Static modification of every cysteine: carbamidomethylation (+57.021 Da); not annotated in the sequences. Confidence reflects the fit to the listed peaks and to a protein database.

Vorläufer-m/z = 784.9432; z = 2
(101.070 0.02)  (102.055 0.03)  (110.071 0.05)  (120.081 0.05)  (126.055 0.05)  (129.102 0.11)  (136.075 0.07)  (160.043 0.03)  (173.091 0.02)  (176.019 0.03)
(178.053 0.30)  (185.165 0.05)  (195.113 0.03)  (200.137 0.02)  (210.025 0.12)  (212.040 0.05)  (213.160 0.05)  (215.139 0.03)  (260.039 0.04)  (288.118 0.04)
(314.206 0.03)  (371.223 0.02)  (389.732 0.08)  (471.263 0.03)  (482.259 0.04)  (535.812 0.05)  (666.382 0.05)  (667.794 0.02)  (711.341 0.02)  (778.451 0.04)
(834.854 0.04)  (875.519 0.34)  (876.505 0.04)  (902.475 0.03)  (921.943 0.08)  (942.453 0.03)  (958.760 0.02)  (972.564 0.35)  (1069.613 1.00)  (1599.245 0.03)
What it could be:
- VLTADPPPPPLPAER-[Amidated], probability 99%
Matched intensity: 61%
Bond coverage: 7 of 14
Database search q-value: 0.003
Protein: Beta-1,3-N-acetylglucosaminyltransferase lunatic fringe (LFNG, Q8NES3)
Protein positions: 23-37
Species: Homo sapiens
Precursor neutral mass: 1567.872 Da
Stretches of unproven order: V1-L2, A4-D5, P9-L11, P12-R15
Peak labels: 102.055 (imm. E); 173.091 (internal TA); 185.165 (a2+); 195.113 (internal PP); 213.160 (b2+); 215.139 (internal LT); 288.118 (internal TAD); 314.206 (b3+); 389.732 (y7++); 471.263 (y4+); 482.259 (b5-H2O+); 778.451 (y7+); 875.519 (y8+); 972.564 (y9+); 1069.613 (y10+)

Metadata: The origin of the sample is Homo sapiens. Sample conditions: strain: hGLU-Venus ileal organoid line; material: FACS-sorted cells from ileal organoids; genotype: Venus knock-in at proglucagon locus; extract: peptide extract (acetonitrile precipitation, SPE, reduced and alkylated). These peptides were analyzed without prior protease digestion. Spectra were acquired on Q Exactive.